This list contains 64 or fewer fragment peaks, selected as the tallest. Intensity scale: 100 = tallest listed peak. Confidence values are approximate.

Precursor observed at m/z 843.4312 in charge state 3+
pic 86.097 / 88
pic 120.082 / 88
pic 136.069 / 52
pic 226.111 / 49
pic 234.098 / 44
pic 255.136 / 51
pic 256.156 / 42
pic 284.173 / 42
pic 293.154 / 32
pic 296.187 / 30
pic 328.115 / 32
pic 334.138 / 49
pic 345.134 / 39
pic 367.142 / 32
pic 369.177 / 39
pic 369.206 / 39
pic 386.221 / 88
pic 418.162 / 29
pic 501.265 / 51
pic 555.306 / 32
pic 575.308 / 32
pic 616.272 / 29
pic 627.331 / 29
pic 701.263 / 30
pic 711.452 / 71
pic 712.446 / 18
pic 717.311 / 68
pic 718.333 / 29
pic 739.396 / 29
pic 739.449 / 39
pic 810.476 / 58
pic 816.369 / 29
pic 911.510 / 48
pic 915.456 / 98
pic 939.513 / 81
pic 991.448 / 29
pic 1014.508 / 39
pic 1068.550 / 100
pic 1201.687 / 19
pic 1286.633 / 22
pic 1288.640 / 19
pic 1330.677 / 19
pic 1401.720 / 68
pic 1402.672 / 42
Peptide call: RPLMGAIAEEFADIVVVTDDNPR - 0.99
Molecular formula: C110H178N30O36S | Matched intensity: 46% | Bonds covered: 11 of 22
Peak assignments:
86.097: imm(L/I)
120.082: imm(F)
334.138: FAD internal
386.221: y3
555.306: b5
616.272: y5
717.311: y6
810.476: b8
816.369: y7
911.510: a9
915.456: y8
939.513: b9
1014.508: y9
1068.550: b10
1286.633: b12

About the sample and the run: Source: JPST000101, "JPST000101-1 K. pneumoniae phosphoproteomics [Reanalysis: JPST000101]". Taxonomy: Klebsiella pneumoniae. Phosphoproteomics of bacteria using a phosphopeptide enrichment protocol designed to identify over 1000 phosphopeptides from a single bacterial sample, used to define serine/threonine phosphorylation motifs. Enzyme used for proteolysis: trypsin. Spectra were acquired on TripleTOF 5600.